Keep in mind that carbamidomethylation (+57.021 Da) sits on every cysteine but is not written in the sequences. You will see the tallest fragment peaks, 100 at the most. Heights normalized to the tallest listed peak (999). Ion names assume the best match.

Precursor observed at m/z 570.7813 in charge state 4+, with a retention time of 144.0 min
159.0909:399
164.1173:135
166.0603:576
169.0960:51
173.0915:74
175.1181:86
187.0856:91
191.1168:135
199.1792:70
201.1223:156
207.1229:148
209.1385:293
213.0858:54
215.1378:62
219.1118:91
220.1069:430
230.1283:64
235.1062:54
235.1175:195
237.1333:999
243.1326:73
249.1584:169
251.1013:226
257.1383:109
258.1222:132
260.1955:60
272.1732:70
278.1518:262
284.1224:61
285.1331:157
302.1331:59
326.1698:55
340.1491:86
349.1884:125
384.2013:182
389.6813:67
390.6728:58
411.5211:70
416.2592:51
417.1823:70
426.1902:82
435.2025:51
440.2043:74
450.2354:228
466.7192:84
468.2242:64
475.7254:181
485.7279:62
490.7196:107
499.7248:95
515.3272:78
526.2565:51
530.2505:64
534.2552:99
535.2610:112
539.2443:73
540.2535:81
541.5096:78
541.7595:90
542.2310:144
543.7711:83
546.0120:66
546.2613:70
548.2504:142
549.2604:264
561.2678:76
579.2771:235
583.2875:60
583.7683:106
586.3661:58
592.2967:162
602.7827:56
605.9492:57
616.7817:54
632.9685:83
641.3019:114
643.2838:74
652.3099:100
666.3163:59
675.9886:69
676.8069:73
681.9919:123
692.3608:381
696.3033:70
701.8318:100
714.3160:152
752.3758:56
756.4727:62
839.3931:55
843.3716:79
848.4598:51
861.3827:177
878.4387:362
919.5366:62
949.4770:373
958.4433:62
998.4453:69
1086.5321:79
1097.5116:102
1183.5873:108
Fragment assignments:
mz,ion
278.1518,y2
349.1884,y3
450.2354,y4
579.2771,y5
692.3608,y6
878.4387,y7
949.4770,y8
1086.5321,y9
543.7711,y9^2
1183.5873,y10
592.2967,y10^2
632.9685,y17^3
681.9919,y18^3
546.0120,y19^4
237.1333,b2
384.2013,b3
641.3019,b6
389.6813,b7^2
440.2043,b8^2
475.7254,b9^2
1097.5116,b10
549.2604,b10^2
666.3163,b12^2
701.8318,b13^2
468.2242,b13^3
530.2505,b14^3
561.2678,y5-H2O
535.2610,y9-NH3^2
583.2875,y10-H2O^2
466.7192,b9-H2O^2
540.2535,b10-H2O^2
209.1385,a2
173.0915,int. TA
191.1168,int. FA-CO
207.1229,int. PH-CO
215.1378,int. IE-CO
219.1118,int. FA
230.1283,int. AW-CO
235.1175,int. PH
243.1326,int. IE
257.1383,int. HF-CO
258.1222,int. AW
284.1224,int. ETA-H2O
285.1331,int. HF
302.1331,int. ETA
159.0909,W immonium
546.2613,y19^4 iso1
Peptide call: VHFAGEHTAFPHAWIETAMK
Probability correct: 99%
Mods: none
Formula: C106H150N28O27S
Calculated monoisotopic mass: 2279.0946 Da
Mass error: +0.7 ppm
Matched intensity: 58%
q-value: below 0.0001
Source protein: Amine oxidase (LOC115589981, A0A671U7Z9)
Species: Sparus aurata
Neutral mass: 2279.096 Da
Residues whose order the peaks leave open: A4-E6, M19-K20

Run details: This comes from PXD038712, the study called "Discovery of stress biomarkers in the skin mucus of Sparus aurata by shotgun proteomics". Organism of origin: Sparus aurata. The protease used was trypsin. Acquired on Q Exactive.